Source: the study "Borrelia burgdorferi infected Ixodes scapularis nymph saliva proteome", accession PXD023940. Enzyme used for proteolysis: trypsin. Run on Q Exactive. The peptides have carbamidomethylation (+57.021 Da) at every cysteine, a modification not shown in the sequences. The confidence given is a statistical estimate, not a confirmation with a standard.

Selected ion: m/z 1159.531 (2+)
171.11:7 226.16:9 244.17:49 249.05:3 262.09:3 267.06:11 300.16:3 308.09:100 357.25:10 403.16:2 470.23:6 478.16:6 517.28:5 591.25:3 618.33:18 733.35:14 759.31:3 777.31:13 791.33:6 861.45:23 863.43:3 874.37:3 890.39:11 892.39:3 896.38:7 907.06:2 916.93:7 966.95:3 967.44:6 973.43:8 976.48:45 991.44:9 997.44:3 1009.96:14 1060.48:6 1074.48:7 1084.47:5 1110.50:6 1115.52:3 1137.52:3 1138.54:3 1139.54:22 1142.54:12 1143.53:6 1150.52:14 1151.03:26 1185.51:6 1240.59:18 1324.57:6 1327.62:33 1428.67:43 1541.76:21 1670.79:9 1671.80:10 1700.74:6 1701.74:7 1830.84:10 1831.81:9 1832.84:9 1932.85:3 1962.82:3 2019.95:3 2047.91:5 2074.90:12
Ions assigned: 171.11 b2, 226.16 y2-H2O, 244.17 y2, 262.09 internal-TC, 300.16 b3, 357.25 y3, 403.16 internal-CEL, 470.23 b5-H2O, 478.16 internal-ESTC, 517.28 y4, 618.33 y5, 733.35 y6, 759.31 b7-H2O, 777.31 b7, 861.45 y7, 890.39 b8, 892.39 b16-H2O 2+, 973.43 b9-H2O, 976.48 y8, 991.44 b9, 1009.96 y17 2+, 1074.48 y18 2+, 1139.54 y9, 1150.52 precursor-H2O 2+, 1151.03 precursor-H2O 2+ iso1, 1240.59 y10, 1324.57 b12-H2O, 1327.62 y11, 1428.67 y12, 1541.76 y13, 1670.79 y14, 1671.80 y14 iso1, 1700.74 b15, 1701.74 b15 iso1, 1830.84 y15, 2074.90 b18
ID: VAESTCELTSTYN(deam)KDTCLPK - confident
Elemental formula: C96H156N24O38S2
Monoisotopic mass: 2317.0454 Da
Share of listed intensity explained: 68%
Observed mass: 2317.047 Da
Order not shown by the fragments: V1-A2, S4-T5, P19-K20